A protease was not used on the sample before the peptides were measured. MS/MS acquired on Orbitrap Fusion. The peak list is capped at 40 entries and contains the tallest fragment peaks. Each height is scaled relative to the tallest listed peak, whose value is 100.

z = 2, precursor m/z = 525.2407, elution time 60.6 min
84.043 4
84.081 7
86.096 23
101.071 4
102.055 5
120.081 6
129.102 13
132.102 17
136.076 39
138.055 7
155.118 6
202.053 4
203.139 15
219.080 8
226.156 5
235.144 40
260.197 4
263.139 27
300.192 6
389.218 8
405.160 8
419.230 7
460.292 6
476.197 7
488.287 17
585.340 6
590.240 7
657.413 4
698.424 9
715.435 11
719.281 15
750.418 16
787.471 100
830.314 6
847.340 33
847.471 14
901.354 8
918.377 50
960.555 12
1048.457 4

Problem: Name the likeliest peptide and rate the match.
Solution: AM[+15.9949]WANEQAL
How sure: confident
Other candidates: -

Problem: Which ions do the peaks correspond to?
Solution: 132.10 = y1, 203.14 = y2, 219.08 = b2, 405.16 = b3, 476.20 = b4, 590.24 = b5, 719.28 = b6, 847.34 = b7, 918.38 = b8, 830.31 = b7-NH3, 901.35 = b8-NH3, 84.04 = Imm-E-H2O, 86.10 = Imm-L/I, 101.07 = Imm-Q, 102.06 = Imm-E

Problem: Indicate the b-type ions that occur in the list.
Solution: b2, b3, b4, b5, b6, b7 and b8.

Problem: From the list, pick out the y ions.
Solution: y1 and y2.